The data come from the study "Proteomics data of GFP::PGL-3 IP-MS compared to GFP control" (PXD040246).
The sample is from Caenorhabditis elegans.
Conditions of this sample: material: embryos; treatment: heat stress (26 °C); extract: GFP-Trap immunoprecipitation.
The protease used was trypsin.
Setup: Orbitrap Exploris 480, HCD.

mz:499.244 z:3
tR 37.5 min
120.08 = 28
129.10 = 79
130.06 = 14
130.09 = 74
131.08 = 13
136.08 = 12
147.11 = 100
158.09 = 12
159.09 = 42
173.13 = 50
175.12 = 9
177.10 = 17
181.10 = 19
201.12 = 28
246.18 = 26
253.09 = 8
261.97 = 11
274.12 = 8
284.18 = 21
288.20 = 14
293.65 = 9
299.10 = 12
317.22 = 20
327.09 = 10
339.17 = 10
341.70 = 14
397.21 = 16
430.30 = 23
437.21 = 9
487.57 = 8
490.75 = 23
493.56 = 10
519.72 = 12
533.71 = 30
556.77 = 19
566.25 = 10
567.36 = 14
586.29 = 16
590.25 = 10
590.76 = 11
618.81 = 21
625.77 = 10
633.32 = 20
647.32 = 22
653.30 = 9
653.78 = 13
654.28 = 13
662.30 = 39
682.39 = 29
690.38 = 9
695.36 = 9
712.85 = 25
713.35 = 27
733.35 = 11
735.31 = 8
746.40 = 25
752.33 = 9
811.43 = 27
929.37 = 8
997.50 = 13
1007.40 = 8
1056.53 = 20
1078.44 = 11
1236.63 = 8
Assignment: SLS[-18.0106]NDWEDHLAVK
Estimated confidence: moderate, 75%
Competing matches: SLSND[-18.0106]WEDHLAVK, very low, 5%; none of these, very low, 20%
The doubt is over which residue is modified.
Neutral mass: 1494.710 Da
Marked peaks, taking the likeliest candidate: y1-H2O 129.10; y1-NH3 130.09; y1 147.11; imm W 159.09; a2 173.13; b2 201.12; y2 246.18; internal DH 253.09; y5 2+ 284.18; internal S[-18.0106]ND 299.10; y3 317.22; y6 2+ 341.70; y7-H2O 2+ 397.21; y4 430.30; internal DHLA 437.21; y8-NH3 2+ 490.75; prec-NH3 3+ 493.56; b9 2+ 533.71; y9 2+ 556.77; y5 567.36; b10 2+ 590.25; b10 2+ iso1 590.76; b11 2+ 625.77; y6 682.39; y7 811.43; b8 929.37; y8 997.50